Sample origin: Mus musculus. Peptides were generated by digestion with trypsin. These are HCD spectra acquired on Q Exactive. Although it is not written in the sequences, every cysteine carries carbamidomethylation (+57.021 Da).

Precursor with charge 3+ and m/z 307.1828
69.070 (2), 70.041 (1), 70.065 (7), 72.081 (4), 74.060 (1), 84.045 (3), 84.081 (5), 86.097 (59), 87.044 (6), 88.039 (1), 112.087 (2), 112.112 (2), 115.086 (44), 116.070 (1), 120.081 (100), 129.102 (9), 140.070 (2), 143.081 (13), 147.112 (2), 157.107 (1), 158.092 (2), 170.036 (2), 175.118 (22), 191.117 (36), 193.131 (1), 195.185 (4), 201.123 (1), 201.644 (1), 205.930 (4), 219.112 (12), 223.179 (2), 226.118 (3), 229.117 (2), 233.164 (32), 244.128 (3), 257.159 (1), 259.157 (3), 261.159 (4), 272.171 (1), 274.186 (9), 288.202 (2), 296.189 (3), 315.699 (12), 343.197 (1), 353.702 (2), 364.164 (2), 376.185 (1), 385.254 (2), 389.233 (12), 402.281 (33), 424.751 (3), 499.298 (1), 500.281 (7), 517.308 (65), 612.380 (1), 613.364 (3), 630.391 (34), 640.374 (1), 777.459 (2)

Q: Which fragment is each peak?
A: 175.118: y1; 274.186: y2; 402.281: y3; 201.644: y3++; 517.308: y4; 259.157: y4++; 630.391: y5; 315.699: y5++; 777.459: y6; 389.233: y6++; 424.751: y7++; 143.081: b2; 157.107: y1-H2O; 158.092: y1-NH3; 257.159: y2-NH3; 385.254: y3-NH3; 193.131: y3-NH3++; 499.298: y4-H2O; 500.281: y4-NH3; 612.380: y5-H2O; 613.364: y5-NH3; 115.086: a2; 191.117: int(AF-CO); 201.123: int(ID-CO); 219.112: int(AF); 229.117: int(ID); 233.164: int(FI-CO); 244.128: int(DK); 261.159: int(FI); 343.197: int(DKV); 376.185: int(FID); 72.081: imm(V); 84.081: imm(K-NH3); 86.097: imm(L/I); 88.039: imm(D); 112.087: imm(R-NH3); 120.081: imm(F)

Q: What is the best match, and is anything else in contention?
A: AAFIDKVR
Est. probability: 0.99